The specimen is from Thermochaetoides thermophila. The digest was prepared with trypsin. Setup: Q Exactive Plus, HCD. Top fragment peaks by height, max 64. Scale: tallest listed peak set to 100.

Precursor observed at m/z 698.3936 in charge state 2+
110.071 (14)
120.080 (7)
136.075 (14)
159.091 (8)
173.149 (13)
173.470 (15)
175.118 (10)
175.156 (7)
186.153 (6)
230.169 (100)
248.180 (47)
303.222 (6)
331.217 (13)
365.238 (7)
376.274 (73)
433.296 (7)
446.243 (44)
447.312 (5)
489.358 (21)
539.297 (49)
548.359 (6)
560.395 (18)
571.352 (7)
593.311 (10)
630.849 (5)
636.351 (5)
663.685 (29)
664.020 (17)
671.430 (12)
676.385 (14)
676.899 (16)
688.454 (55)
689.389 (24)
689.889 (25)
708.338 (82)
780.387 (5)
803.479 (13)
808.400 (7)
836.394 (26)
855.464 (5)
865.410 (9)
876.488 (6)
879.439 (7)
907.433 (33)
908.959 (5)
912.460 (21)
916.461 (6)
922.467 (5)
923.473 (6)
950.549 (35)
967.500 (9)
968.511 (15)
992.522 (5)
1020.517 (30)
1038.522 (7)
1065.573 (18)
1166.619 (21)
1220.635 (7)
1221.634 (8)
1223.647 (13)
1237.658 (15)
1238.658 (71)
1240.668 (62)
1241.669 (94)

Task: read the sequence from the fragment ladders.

Precursor neutral mass is 1394.773 Da (m/z 698.3936, charge state 2+).

y ladder, starting at 19.018 for water plus a proton, read from the C-terminus:
y1 376.274: +357.256 = K(+229.16)
y2 489.358: +113.084 = L/I
y3 560.395: +71.037 = A
y4 688.454: +128.059 = Q
y5 803.479: +115.025 = D
y6 950.549: +147.070 = F
y7 1065.573: +115.024 = D
MH+ minus the last y ion: 330.21 = T with the terminal +229.16

b ladder, read from the N-terminal end, beginning with a proton (1.007):
b1 331.217: +330.210 = T with the terminal +229.16
b2 446.243: +115.026 = D
b3 593.311: +147.068 = F
b4 708.338: +115.027 = D
b5 836.394: +128.056 = Q
b6 907.433: +71.039 = A
b7 1020.517: +113.084 = L/I
Between the last b ion and the whole peptide (MH+ - H2O): 357.25 = K(+229.16)

So the match is [TMT6plex]-TDFDQALK[TMT6plex], and its mass works out to 1394.781 Da. The ladders do not distinguish L from I.

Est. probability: 0.99
Fragment annotation: y1 at 376.274; y2 at 489.358; y3 at 560.395; y4 at 688.454; y5 at 803.479; y6 at 950.549; y7 at 1065.573; b1 at 331.217; b2 at 446.243; b3 at 593.311; b4 at 708.338; b5 at 836.394; b6 at 907.433; b7 at 1020.517; y4-NH3 at 671.430; a1 at 303.222; a5 at 808.400; a6 at 879.439; a7 at 992.522; precursor-H2O²⁺ at 689.389; precursor-NH3²⁺ at 689.889; imm F at 120.080; cleaved tag at 230.169